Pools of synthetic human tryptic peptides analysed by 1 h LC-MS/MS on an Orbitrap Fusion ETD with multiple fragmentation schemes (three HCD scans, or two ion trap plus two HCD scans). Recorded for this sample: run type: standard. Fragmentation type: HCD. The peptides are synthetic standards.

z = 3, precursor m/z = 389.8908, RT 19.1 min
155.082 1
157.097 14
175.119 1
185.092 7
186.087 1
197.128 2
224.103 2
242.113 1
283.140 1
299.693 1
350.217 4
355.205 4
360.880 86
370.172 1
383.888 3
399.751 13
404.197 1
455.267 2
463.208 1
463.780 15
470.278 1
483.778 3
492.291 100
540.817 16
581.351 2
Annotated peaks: 155.082 is internal PG, 157.097 is a2, 175.119 is y1, 185.092 is b2, 186.087 is internal GQ, 224.103 is b3-H2O, 242.113 is b3, 283.140 is internal PGQ, 299.693 is y5++, 350.217 is y6++, 360.880 is y10+++, 370.172 is b4, 383.888 is precursor-H2O+++, 399.751 is y7++, 455.267 is y8-NH3++, 463.780 is y8++, 483.778 is y9-NH3++, 492.291 is y9++, 540.817 is y10++, 581.351 is y5-NH3
Hits:
* SPGQVTPRGLR 0.99
Modifications: none | Molecular formula: C49H86N18O15 | Monoisotopic mass: 1166.6520 Da | Bond coverage: 7 of 10 | Stretches of unproven order: P7-L10